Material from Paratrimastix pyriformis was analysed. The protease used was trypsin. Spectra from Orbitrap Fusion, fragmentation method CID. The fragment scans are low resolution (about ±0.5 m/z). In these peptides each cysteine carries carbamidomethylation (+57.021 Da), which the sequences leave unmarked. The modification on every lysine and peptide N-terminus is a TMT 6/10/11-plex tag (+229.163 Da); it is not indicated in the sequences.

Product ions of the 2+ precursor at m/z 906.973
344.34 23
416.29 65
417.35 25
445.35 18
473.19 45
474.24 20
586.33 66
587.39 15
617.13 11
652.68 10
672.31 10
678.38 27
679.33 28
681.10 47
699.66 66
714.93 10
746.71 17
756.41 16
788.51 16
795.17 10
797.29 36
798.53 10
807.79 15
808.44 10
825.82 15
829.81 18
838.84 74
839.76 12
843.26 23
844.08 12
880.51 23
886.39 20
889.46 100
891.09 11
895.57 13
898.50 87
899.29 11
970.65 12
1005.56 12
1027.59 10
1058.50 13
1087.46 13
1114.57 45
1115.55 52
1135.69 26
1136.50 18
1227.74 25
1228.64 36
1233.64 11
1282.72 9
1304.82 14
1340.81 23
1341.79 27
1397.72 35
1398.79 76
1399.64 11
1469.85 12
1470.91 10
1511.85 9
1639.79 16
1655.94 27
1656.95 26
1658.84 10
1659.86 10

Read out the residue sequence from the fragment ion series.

The precursor has m/z 906.973 and charge 2+, which gives a neutral mass of 1811.931 Da.

From a start of water plus a proton (19.018), the y ions read from the C-terminal end:
y? 416.29: +397.27 = unidentified residues
y? 678.38: +262.09 = a gap (could be D + F, or D + M(+15.99), or M + M, or V + Y, in either order)
y? 970.65: +292.27 = a gap (could be E + Y, in either order)
y? 1114.57: +143.92 = a gap (could be G + S, in either order)
y? 1227.74: +113.17 = L/I
y? 1340.81: +113.07 = L/I
y? 1469.85: +129.04 = E
Interval from the last y ion to the full peptide (MH+): 343.09 = N with the terminal +229.16

Stepping through the b ions from the N-terminus, beginning from a proton (1.007):
b1 344.34: +343.33 = N with the terminal +229.16
b2 473.19: +128.85 = E
b3 586.33: +113.14 = L/I
b4 699.66: +113.33 = L/I
b5 756.41: +56.75 = G
b? 1135.69: +379.28 = unidentified residues
b? 1282.72: +147.03 = F
b? 1397.72: +115.00 = D
Step from the last b ion to MH+ less water: 397.21 = unidentified residues

The complement of y 970.65 lies 86.89 from b 756.41: S

Result: NELLGS{292.27}FD{397.27}, incomplete where a mass is shown. L = Leu or Ile.

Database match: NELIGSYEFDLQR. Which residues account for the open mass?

292.27 = YE (calculated 292.106)
397.27 = LQR (calculated 397.244)
Whole peptide: calculated 1811.926 Da, measured 1811.931.

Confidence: almost certain, 99%
Ions assigned:
| m/z | ion |
|---|---|
| 699.66 | b4 |
| 586.33 | b3 |
| 416.29 | y3 |
| 1114.57 | y9 |
| 473.19 | b2 |
| 1397.72 | b10 |
| 678.38 | y5 |
| 1135.69 | b8 |
| 1227.74 | y10 |
| 417.35 | y3 isotope |
| 1340.81 | y11 |
| 344.34 | b1 |
| 1136.50 | b8 isotope |
| 445.35 | a2 |
| 756.41 | b5 |
| 587.39 | b3 isotope |
| 1469.85 | y12 |
| 970.65 | y7 |
| 1470.91 | y12 isotope |
| 1282.72 | b9 |